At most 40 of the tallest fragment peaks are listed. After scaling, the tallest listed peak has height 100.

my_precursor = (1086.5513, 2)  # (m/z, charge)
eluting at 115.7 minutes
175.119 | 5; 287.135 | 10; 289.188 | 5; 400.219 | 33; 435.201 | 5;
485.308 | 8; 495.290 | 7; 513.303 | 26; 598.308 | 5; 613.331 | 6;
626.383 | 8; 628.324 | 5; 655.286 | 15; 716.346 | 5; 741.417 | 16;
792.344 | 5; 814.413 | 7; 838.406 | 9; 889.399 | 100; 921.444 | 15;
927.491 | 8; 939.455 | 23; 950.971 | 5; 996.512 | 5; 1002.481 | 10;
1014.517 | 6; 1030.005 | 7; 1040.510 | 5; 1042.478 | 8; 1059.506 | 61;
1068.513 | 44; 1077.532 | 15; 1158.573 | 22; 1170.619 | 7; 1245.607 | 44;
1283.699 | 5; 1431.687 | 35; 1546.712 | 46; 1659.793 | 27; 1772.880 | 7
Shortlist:
1. ISAQLLDWSVGLPHGYMER (confidence 0.99)
Modifications: none | Elemental formula: C98H150N26O28S | Mass error: +2.2 ppm | Explained intensity: 80% | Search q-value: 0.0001 | Observed mass: 2171.088 Da | Specificity: one end was not made by the enzyme | Order not fixed by the main ion series: S2-A3, G15-Y16, M17-E18
Labelled peaks: y7 at 889.399, y9 at 1059.506, y13 at 1546.712, y11 at 1245.607, y12 at 1431.687, b4 at 400.219, y14 at 1659.793, b5 at 513.303, y10 at 1158.573, b7 at 741.417, y5 at 655.286, y2-NH3 at 287.135, y8 at 1002.481, y9-NH3 at 1042.478, a5 at 485.308, b6 at 626.383, b8 at 927.491, y18++ at 1030.005, b11 at 1170.619, y15 at 1772.880, b5-H2O at 495.290, b9 at 1014.517, y3 at 435.201, y16++ at 950.971, y6 at 792.344, y12++ at 716.346, y1 at 175.119, b9-H2O at 996.512, b12 at 1283.699

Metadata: The enzyme used for digestion was trypsin. Tandem mass spectra were obtained on LTQ Orbitrap Elite.